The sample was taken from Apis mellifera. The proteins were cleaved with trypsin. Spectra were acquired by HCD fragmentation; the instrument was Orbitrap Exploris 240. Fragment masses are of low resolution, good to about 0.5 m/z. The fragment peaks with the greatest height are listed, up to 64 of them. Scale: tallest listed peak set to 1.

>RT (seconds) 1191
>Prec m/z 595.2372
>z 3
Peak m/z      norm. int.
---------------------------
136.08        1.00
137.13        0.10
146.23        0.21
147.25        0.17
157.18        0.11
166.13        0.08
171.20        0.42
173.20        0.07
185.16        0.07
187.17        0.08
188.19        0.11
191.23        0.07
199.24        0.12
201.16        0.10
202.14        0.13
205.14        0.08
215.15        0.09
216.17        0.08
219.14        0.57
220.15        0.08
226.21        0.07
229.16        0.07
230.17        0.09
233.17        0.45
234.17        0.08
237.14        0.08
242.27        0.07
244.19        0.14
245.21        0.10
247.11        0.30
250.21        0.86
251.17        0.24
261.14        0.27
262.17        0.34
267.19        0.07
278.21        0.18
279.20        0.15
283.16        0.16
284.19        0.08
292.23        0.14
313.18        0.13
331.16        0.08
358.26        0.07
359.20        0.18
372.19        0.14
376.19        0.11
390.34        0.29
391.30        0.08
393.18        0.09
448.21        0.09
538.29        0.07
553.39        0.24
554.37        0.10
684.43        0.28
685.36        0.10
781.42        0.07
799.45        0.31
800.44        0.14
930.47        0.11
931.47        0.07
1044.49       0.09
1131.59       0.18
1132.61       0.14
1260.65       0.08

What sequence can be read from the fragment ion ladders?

The precursor at m/z 595.2372, charge 3+, has a neutral mass of 1782.690 Da.

y series from the C-terminal end, starting value H2O + H+ (19.018):
y2 262.17: +243.15 = tentatively D + K/Q, or E + N, or G + W, or R + S, order unknown
y3 390.34: +128.17 = K/Q
y4 553.39: +163.05 = Y
y5 684.43: +131.04 = M
y6 799.45: +115.02 = D
y7 930.47: +131.02 = M
y8 1044.49: +114.02 = N
y9 1131.59: +87.10 = S
y10 1260.65: +129.06 = E
Last y ion to whole peptide (MH+): 523.05 = a gap that this step does not resolve

b ladder (N-terminus first), start = proton (1.007):
b2 278.21: +277.20 = tentatively N + Y, order unknown
b3 393.18: +114.97 = D

From b 393.18, y 1260.65 and the neutral mass: 130.87 = M

Result: [277.20 Da]DMESNMDMY(K/Q)[243.15 Da], incomplete where a mass is shown.

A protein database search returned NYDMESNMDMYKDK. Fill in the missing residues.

- NY: calculated 277.106, observed 277.20
- DK: calculated 243.122, observed 243.15
Total: 1782.690 Da calculated, 1782.690 Da from the precursor.

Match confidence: secure, 99%
Assignments:
Y immonium	136.08
y2-H2O	244.19
a2	250.21
b2-NH3	261.14
y2	262.17
b2	278.21
b3-NH3	376.19
y3	390.34
y3 isotope	391.30
b3	393.18
y4	553.39
y4 isotope	554.37
y5	684.43
y5 isotope	685.36
y6-H2O	781.42
y6	799.45
y6 isotope	800.44
y7	930.47
y7 isotope	931.47
y8	1044.49
y9	1131.59
y9 isotope	1132.61
y10	1260.65